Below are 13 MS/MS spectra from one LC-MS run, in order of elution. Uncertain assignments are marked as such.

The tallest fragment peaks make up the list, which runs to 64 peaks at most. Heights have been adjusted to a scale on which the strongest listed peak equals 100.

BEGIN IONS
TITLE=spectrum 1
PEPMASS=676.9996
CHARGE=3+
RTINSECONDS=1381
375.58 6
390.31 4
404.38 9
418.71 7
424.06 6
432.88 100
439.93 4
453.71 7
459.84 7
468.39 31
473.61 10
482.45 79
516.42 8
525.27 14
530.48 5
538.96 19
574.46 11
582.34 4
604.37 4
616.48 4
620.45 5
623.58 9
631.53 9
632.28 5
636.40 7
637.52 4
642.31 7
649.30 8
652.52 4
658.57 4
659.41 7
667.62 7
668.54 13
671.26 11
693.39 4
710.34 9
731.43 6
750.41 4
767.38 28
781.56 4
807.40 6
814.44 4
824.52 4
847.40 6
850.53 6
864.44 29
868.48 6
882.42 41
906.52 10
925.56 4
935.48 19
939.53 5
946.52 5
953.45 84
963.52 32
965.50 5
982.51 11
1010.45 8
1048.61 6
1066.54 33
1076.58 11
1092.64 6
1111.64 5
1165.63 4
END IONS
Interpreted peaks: {"468.39": "y4", "525.27": "y5 +G", "710.34": "y7 +GQ", "767.38": "y8 +G", "882.42": "y9 +D", "953.45": "y10 +A", "1066.54": "y11 +I", "1165.63": "y12 +V", "750.41": "b6", "864.44": "b7 +N", "432.88": "b7²⁺", "963.52": "b8 +V", "482.45": "b8²⁺", "1076.58": "b9 +I", "538.96": "b9²⁺", "781.56": "b15²⁺", "847.40": "b7-NH3", "946.52": "b8-NH3", "574.46": "b10²⁺ or y12-H2O²⁺", "935.48": "a8 or y10-H2O", "671.26": "prec-H2O³⁺"}
Suggested sequence: LRH(+57.02)DNGNVIADGGQGYASK
Probability: 35%
Runners-up: LRHD(+57.02)NGNVIADGGQGYASK 20%; (+57.02)-LRHDNGNVIADGGQGYASK 15%

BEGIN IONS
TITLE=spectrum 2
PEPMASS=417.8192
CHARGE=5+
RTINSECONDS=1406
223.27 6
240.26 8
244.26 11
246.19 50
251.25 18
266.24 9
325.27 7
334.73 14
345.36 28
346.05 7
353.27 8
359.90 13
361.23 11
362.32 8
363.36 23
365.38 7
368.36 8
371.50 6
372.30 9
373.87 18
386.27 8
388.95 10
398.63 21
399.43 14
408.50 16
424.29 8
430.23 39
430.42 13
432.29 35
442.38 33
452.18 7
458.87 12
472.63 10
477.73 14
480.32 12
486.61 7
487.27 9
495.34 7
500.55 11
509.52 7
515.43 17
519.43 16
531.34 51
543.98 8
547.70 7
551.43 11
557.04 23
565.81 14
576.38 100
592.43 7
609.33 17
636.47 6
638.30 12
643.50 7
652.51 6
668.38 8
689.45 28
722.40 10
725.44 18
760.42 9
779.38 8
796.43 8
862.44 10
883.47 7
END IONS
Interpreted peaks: {"246.19": "y2 +AR", "361.23": "y3 +D", "432.29": "y4 +A", "531.34": "y5 +V", "266.24": "y5²⁺", "668.38": "y6 +H", "334.73": "y6²⁺", "725.44": "y7 +G", "363.36": "y7²⁺", "796.43": "y8 +A", "883.47": "y9 +S", "442.38": "y9²⁺", "477.73": "y10²⁺ +A", "251.25": "b2 +LH", "722.40": "b6", "515.43": "b9²⁺ +HLG", "565.81": "b10²⁺ +T", "862.44": "b17²⁺", "592.43": "b11-H2O²⁺", "223.27": "a2", "430.23": "b7²⁺ or b12³⁺", "557.04": "y12²⁺ or b10-H2O²⁺"}
Suggested sequence: LHKLDDHLGTASAGHVADAR via the M+1 peak
Probability: 99%
Mods: none
Elemental formula: C88H142N30O29
Explained intensity: 44%

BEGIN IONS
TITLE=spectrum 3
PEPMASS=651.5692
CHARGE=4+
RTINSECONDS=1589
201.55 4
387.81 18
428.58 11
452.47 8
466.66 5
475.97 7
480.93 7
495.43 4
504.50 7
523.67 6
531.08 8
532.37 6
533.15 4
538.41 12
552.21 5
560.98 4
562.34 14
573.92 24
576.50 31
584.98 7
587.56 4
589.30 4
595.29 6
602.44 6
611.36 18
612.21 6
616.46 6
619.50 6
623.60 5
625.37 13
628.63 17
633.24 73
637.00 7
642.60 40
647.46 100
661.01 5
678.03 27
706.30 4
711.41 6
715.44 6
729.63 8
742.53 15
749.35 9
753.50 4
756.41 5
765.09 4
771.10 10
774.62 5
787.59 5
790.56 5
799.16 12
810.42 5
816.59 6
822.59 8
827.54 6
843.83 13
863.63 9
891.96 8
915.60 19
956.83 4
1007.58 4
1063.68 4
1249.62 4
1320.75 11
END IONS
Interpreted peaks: no assignments
Suggested sequence: unknown

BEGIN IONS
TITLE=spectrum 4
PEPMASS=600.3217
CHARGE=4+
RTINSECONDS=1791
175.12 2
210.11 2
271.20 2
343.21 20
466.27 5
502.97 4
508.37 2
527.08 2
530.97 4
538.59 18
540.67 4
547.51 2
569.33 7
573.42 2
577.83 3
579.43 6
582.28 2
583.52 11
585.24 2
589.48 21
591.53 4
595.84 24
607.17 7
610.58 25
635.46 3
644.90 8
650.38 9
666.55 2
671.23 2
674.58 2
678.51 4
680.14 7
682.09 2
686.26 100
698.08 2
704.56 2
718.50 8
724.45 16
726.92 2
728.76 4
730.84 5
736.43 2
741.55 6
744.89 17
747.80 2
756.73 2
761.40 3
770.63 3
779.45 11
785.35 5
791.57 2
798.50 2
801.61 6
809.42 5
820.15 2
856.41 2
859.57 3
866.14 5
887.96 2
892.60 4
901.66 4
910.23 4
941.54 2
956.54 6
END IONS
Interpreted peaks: {"175.12": "y1 +R", "466.27": "y3 +QY", "579.43": "y4 +I", "650.38": "y5 +A", "779.45": "y6 +E", "892.60": "y7 +I", "538.59": "y13³⁺", "610.58": "y15³⁺ +TD", "724.45": "y18³⁺ +DPE", "343.21": "b3 +ARD", "569.33": "b5 +PE", "785.35": "b7 +TD", "583.52": "b15³⁺", "910.23": "b16²⁺ +A", "761.40": "y6-H2O", "595.84": "prec-H2O⁴⁺"}
Suggested sequence: ARDPETDRPRPTLIEAIQYR via the M+1 peak
Probability: 99%
Mods: none
Elemental formula: C103H169N33O33
Explained intensity: 37%

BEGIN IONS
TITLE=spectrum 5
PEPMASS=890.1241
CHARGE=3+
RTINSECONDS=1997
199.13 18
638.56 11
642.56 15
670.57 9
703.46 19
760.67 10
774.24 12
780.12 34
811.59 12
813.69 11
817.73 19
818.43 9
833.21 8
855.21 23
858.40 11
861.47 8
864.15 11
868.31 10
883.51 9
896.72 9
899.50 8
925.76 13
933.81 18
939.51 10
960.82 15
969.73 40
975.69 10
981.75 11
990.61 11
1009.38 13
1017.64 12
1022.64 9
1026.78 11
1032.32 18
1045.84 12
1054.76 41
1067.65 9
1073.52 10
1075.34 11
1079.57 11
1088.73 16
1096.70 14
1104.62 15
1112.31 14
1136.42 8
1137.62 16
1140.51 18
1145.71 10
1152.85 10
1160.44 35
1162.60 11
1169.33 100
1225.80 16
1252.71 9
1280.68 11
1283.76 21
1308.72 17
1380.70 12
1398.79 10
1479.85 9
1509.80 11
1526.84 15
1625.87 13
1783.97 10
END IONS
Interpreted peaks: {"703.46": "y5", "1022.64": "y7 +YR", "1079.57": "y8 +G", "1283.76": "y10 +FG", "642.56": "y10²⁺", "1398.79": "y11 +D", "1526.84": "y13 +GA", "1625.87": "y14 +V", "813.69": "y14²⁺", "864.15": "y15²⁺ +T", "1783.97": "y16 +G", "1380.70": "y11-H2O", "1509.80": "y13-NH3", "855.21": "y15-H2O²⁺", "896.72": "b19-H2O²⁺", "1136.42": "y21²⁺ or y9", "1252.71": "b24-H2O²⁺ or b14-H2O"}
Suggested sequence: (+57.02)-LLGGDGLAMGTVGADFGGYREWLKK
Probability: 20%
Runners-up: LLGGDGLAM(+57.02)GTVGADFGGYREWLKK 10%; LLGGD(+57.02)GLAMGTVGADFGGYREWLKK 10%

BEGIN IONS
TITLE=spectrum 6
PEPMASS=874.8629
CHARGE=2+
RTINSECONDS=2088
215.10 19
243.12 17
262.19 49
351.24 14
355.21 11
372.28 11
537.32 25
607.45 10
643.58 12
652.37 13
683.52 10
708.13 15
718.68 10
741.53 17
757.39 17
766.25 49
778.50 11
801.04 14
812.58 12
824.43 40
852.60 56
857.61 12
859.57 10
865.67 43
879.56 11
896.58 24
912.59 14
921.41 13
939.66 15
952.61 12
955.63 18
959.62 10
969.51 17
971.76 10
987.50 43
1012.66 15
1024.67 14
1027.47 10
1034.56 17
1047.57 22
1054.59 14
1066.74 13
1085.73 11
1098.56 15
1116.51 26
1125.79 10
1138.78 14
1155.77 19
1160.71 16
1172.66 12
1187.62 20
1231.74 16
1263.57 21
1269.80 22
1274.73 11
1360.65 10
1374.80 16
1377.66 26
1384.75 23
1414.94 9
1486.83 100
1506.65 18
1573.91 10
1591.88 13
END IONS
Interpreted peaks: {"351.24": "y3 +GFK", "537.32": "y4 +W", "652.37": "y5 +D", "824.43": "y7 +GD", "987.50": "y8 +Y", "1116.51": "y9 +E", "1263.57": "y10 +F", "1377.66": "y11 +N", "1506.65": "y12 +E", "243.12": "b2 +(+57.02)-NA", "372.28": "b3 +E", "355.21": "b3-NH3", "215.10": "a2", "865.67": "prec-H2O²⁺"}
Suggested sequence: (+57.02)-NAENFEYGDDWGFK
Probability: 65%

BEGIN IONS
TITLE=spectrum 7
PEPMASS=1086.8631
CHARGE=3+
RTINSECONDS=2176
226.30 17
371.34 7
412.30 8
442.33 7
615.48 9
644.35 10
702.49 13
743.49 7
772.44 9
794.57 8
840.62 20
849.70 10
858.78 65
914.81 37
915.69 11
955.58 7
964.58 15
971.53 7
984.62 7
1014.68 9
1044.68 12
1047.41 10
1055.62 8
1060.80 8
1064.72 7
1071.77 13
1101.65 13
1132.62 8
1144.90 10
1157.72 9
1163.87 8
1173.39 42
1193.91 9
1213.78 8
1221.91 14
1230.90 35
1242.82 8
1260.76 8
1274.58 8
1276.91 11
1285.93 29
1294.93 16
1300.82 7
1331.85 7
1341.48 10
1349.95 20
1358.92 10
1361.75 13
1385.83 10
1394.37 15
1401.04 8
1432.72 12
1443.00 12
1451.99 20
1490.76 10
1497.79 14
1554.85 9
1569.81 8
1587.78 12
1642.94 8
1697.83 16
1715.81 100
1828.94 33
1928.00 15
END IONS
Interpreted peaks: {"371.34": "y3 +SHK", "442.33": "y4 +A", "840.62": "y7 +RIE", "955.58": "y8 +D", "1361.75": "y11 +C(+57.02)VF", "1490.76": "y12 +E", "1715.81": "y14 +PQ", "858.78": "y14²⁺", "1828.94": "y15 +L", "914.81": "y15²⁺", "1928.00": "y16 +V", "964.58": "y16²⁺", "1144.90": "y19²⁺ +FNV", "1173.39": "y20²⁺ +G", "1230.90": "y21²⁺ +N(+0.98)", "1294.93": "y22²⁺ +Q", "1358.92": "y23²⁺ +Q", "1394.37": "y24²⁺ +A", "1451.99": "y25²⁺ +D", "971.53": "b10", "1331.85": "b13 +FNV", "772.44": "b15²⁺ +VL", "1697.83": "y14-H2O", "849.70": "y14-H2O²⁺", "1285.93": "y22-H2O²⁺", "1349.95": "y23-H2O²⁺"}
Suggested sequence: ATAIDAQQN(+0.98)GFNVVLPQEC(+57.02)VFDRIEASHK
Probability: 50%
Runners-up: ATAIDAQQNGFN(+0.98)VVLPQEC(+57.02)VFDRIEASHK 20%

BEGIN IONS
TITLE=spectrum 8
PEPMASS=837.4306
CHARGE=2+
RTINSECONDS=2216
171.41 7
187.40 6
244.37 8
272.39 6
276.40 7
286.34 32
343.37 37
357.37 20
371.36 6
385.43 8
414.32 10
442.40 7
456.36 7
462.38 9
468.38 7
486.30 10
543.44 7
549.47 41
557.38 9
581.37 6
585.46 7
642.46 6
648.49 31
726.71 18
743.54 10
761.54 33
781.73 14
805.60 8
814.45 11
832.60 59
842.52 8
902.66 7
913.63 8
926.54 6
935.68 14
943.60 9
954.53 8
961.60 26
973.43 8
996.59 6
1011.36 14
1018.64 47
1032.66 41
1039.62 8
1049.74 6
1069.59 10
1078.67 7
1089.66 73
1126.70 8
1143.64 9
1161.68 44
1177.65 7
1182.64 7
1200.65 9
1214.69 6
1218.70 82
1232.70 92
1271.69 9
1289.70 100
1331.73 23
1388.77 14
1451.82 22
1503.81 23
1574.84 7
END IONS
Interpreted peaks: {"276.40": "y2 +TR", "462.38": "y3 +W", "549.47": "y4 +S", "648.49": "y5 +V", "761.54": "y6 +L", "832.60": "y7 +A", "961.60": "y8 +E", "1032.66": "y9 +A", "1161.68": "y10 +E", "581.37": "y10²⁺", "1232.70": "y11 +A", "1331.73": "y12 +V", "1503.81": "y13 +D(+57.02)", "1574.84": "y14 +A", "171.41": "b2 +VA", "343.37": "b3 +D(+57.02)", "442.40": "b4 +V", "642.46": "b6 +AE", "842.52": "b8 +AE", "913.63": "b9 +A", "743.54": "y6-H2O", "943.60": "y8-H2O", "1143.64": "y10-H2O", "1214.69": "y11-H2O", "414.32": "a4", "814.45": "a8"}
Suggested sequence: VAD(+57.02)VAEAEALVSWTR
Probability: 40%
Runners-up: VADVAE(+57.02)AEALVSWTR 25%; VADVAEAE(+57.02)ALVSWTR 5%

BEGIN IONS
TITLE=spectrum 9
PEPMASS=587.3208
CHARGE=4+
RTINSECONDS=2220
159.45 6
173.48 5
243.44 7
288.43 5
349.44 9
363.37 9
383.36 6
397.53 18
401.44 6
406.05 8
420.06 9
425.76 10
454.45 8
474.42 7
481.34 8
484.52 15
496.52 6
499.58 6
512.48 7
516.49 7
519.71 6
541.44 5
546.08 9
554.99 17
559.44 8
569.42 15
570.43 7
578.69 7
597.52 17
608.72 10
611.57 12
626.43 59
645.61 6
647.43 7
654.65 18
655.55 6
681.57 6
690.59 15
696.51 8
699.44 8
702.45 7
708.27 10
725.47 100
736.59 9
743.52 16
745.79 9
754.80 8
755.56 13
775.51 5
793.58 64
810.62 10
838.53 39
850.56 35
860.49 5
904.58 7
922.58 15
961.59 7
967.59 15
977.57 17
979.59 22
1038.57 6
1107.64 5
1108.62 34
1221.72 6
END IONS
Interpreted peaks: {"496.52": "y4", "597.52": "y5 +T", "696.51": "y6 +V", "793.58": "y7 +P", "397.53": "y7²⁺", "979.59": "y8 +E(+57.02)", "1108.62": "y9 +E", "1221.72": "y10 +L", "611.57": "y10²⁺", "690.59": "y12²⁺ +AS", "754.80": "y13²⁺ +E", "626.43": "b6", "725.47": "b7 +V", "363.37": "b7²⁺", "838.53": "b8 +L", "420.06": "b8²⁺", "967.59": "b9 +E", "484.52": "b9²⁺", "1038.57": "b10 +A", "775.51": "y7-H2O", "961.59": "y8-H2O", "681.57": "y12-H2O²⁺", "1107.64": "b11-H2O", "810.62": "a8", "554.99": "y9²⁺ or b11-NH3²⁺"}
Suggested sequence: SGRPLDVLEASLEE(+57.02)PVTVHLK
Probability: 35%
Runners-up: SGRPLDVLEASLE(+57.02)EPVTVHLK 30%

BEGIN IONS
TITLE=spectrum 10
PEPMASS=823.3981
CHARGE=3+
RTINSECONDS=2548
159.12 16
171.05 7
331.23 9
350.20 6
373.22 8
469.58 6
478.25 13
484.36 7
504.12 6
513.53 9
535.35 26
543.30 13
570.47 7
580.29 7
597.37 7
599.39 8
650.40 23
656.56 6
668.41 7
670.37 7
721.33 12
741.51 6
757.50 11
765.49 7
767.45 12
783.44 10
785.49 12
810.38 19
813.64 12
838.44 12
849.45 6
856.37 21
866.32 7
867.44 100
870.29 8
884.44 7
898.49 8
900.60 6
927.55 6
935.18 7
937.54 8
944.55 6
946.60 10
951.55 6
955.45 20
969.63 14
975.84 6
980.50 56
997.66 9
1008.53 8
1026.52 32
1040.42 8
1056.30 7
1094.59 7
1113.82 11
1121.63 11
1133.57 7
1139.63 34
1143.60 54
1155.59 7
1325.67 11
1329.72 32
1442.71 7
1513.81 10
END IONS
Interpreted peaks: {"331.23": "y3 +AIK", "478.25": "y4 +F", "535.35": "y5 +G", "650.40": "y6 +N(+0.98)", "810.38": "y7 +C(+57.02)", "867.44": "y8 +G", "980.50": "y9 +L", "1143.60": "y10 +Y", "1329.72": "y11 +W", "1442.71": "y12 +L", "1513.81": "y13 +A", "757.50": "y13²⁺", "1113.82": "y20²⁺", "171.05": "b2 +AV", "543.30": "b6", "856.37": "b9 +PDT", "955.45": "b10 +V", "1026.52": "b11 +A", "1139.63": "b12 +L", "570.47": "b12²⁺", "1325.67": "b13 +W", "849.45": "y8-H2O", "838.44": "b9-H2O", "937.54": "b10-H2O", "1008.53": "b11-H2O", "1121.63": "b12-H2O", "927.55": "a10", "159.12": "Imm-W"}
Suggested sequence: AVADADPDTVALWYLGC(+57.02)N(+0.98)GFAIK
Probability: 99%
Mods: carbamidomethylation on C17 and deamidation on N18
Elemental formula: C112H166N26O35S
Explained intensity: 67%

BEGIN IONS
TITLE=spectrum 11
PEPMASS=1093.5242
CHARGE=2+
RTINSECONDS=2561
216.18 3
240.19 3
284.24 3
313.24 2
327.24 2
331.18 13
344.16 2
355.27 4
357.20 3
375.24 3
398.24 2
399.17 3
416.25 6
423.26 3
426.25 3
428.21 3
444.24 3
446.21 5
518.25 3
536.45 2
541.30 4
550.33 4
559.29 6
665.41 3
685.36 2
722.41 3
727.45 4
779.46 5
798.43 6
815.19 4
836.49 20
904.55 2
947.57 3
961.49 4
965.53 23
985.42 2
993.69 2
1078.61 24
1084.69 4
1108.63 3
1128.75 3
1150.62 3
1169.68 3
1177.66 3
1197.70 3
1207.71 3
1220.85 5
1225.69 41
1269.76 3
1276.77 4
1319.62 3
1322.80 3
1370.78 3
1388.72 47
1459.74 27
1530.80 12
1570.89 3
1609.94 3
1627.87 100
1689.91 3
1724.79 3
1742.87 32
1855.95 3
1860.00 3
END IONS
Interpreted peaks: {"423.26": "y3 +FTR", "536.45": "y4 +L", "722.41": "y5 +E(+57.02)", "779.46": "y6 +G", "836.49": "y7 +G", "965.53": "y8 +E", "1078.61": "y9 +I", "1225.69": "y10 +F", "1388.72": "y11 +Y", "1459.74": "y12 +A", "1530.80": "y13 +A", "1627.87": "y14 +P", "1742.87": "y15 +D", "1855.95": "y16 +I", "216.18": "b3 +SGA", "331.18": "b4 +D", "444.24": "b5 +I", "559.29": "b6 +D", "727.45": "b8 +PA", "798.43": "b9 +A", "961.49": "b10 +Y", "1108.63": "b11 +F", "947.57": "y8-H2O", "1207.71": "y10-H2O", "1370.78": "y11-H2O", "1609.94": "y14-H2O", "1724.79": "y15-H2O", "313.24": "b4-H2O", "426.25": "b5-H2O", "541.30": "b6-H2O", "416.25": "a5", "1084.69": "prec-H2O²⁺"}
Suggested sequence: SGADIDPAAYFIEGGE(+57.02)LFTR
Probability: 50%
Runners-up: SGADIDPAAYFIE(+57.02)GGELFTR 20%

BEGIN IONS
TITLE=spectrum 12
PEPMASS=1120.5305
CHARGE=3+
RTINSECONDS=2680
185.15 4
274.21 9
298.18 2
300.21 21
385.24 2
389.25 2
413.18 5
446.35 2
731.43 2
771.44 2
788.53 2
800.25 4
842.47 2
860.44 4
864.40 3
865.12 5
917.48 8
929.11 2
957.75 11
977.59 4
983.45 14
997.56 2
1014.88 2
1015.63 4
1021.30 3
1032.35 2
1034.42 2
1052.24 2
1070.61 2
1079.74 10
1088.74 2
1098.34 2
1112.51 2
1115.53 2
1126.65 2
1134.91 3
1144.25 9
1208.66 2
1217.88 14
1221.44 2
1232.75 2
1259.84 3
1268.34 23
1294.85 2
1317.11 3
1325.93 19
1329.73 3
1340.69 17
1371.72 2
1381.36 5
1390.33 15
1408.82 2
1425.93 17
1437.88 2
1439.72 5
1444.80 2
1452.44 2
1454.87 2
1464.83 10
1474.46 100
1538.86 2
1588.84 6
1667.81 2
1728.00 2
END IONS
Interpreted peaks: {"274.21": "y2 +VR", "389.25": "y3 +D", "731.43": "y6 +AVD(+57.02)", "917.48": "y8 +EG", "1032.35": "y9 +D", "1329.73": "y12 +ALL", "1728.00": "y15 +ELR", "864.40": "y15²⁺", "957.75": "y17²⁺ +AD", "1079.74": "y19²⁺ +ED", "1144.25": "y20²⁺ +E", "1217.88": "y21²⁺ +F", "1268.34": "y22²⁺ +T", "1325.93": "y23²⁺ +D", "1390.33": "y24²⁺ +E", "1425.93": "y25²⁺ +A", "1474.46": "y26²⁺ +P", "983.45": "y26³⁺", "185.15": "b2 +AL", "300.21": "b3 +D", "413.18": "b4 +L", "1070.61": "y19-H2O²⁺", "929.11": "b17-H2O²⁺", "385.24": "a4"}
Suggested sequence: ALDLPAEDTFEEDADELRALLDEGAVD(+57.02)DVR
Probability: 30%
Runners-up: ALDLPAEDTFEEDADELRALLDEGAVDD(+57.02)VR 20%; ALDLPAEDTFEEDADELRALLD(+57.02)EGAVDDVR 15%

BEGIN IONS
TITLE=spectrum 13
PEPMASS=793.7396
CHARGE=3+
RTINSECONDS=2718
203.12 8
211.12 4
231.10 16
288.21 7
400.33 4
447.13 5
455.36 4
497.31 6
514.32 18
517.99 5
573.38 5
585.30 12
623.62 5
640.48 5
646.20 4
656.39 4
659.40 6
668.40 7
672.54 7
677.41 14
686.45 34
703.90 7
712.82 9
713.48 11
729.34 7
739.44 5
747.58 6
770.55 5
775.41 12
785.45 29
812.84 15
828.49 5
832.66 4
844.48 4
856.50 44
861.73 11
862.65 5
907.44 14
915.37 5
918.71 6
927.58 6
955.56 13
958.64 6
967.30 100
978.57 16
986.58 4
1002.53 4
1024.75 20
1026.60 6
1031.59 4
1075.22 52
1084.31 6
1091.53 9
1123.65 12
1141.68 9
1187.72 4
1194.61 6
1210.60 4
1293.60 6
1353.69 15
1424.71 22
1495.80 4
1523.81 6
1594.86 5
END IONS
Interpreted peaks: {"288.21": "y2 +IR", "514.32": "y4 +PE", "585.30": "y5 +A", "686.45": "y6 +T", "785.45": "y7 +V", "856.50": "y8 +A", "955.56": "y9 +V", "1026.60": "y10 +A", "1141.68": "y11 +D", "812.84": "y15²⁺", "861.73": "y16²⁺ +V", "918.71": "y17²⁺ +I", "967.30": "y18²⁺ +P", "1024.75": "y19²⁺ +D", "1075.22": "y20²⁺ +T", "231.10": "b2 +TE", "447.13": "b4 +TD", "907.44": "b8", "978.57": "b9 +A", "1091.53": "b10 +I", "1353.69": "b12 +FD", "677.41": "b12²⁺", "1424.71": "b13 +A", "712.82": "b13²⁺", "1523.81": "b14 +V", "1594.86": "b15 +A", "400.33": "y3-NH3", "497.31": "y4-NH3", "1123.65": "y11-H2O", "703.90": "b13-H2O²⁺", "203.12": "a2"}
Suggested sequence: TETDPIVEAIFDAVAVTAPEIR and a sodium ion in place of a proton (+21.982 Da), position not fixed by the fragments
Probability: 90%

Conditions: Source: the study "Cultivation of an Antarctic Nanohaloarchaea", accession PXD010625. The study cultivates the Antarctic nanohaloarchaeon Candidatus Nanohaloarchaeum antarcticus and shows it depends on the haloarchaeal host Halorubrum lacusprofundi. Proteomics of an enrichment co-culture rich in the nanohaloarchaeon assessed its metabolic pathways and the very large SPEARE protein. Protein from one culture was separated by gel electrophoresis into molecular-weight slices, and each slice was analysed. The protein sample was treated with trypsin for digestion. Mass spectrometer: Orbitrap Fusion Lumos. Low-resolution MS/MS; allow 0.5 m/z on fragment masses.